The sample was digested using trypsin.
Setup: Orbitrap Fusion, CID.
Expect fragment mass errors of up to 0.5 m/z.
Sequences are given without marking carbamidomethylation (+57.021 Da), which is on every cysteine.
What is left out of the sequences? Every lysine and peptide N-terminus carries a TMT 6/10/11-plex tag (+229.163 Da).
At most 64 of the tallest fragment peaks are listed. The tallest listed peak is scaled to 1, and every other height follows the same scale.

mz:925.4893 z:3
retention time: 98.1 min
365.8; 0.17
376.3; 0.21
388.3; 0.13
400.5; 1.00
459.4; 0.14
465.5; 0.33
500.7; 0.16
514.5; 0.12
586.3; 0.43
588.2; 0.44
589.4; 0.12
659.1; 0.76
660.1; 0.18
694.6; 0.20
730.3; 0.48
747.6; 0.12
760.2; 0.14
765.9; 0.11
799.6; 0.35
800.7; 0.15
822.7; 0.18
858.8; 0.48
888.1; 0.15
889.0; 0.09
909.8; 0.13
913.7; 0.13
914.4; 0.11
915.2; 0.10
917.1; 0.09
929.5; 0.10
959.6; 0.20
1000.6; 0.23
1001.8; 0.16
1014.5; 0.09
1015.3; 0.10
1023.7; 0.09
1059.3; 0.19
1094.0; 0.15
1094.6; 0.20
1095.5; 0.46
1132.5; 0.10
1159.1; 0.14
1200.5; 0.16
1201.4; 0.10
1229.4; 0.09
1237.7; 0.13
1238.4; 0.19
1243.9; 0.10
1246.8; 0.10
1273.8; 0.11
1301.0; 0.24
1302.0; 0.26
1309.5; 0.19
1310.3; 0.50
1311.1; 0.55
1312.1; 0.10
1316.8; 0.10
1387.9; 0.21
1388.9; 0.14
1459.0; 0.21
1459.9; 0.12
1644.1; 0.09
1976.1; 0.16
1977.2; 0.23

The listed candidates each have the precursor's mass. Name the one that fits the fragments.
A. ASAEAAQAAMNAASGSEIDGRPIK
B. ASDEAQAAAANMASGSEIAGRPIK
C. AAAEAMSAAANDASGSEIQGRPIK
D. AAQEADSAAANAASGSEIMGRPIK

(A)
b and y ions with a match: 29 for A, 10 for B, 9 for C and 15 for D.

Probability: 99%
Fragment assignments: {"y5 2+": 400.5, "b12 2+": 659.1, "y12 2+ or b6": 730.3, "b21 2+": 1095.5, "b4": 588.2, "y3": 586.3, "y5": 799.6, "b8 2+": 465.5, "y10": 1301.0, "b19 M+1": 1977.2, "b9": 1000.6, "y11 or b13": 1387.9, "y1": 376.3, "y12": 1459.0, "b13 2+ or y11 2+": 694.6, "y14 2+": 822.7, "b19": 1976.1, "b23 2+": 1200.5, "y15 2+": 888.1, "y20 2+": 1094.0, "y5 M+1": 800.7, "b3": 459.4, "b2": 388.3, "y23 2+": 1237.7, "b4 M+1": 589.4, "y7 2+": 514.5, "y12 M+1": 1459.9, "y13 2+": 765.9, "y6 or y16-H2O 2+": 914.4, "b8": 929.5, "b12": 1316.8, "y9": 1243.9, "y14": 1644.1}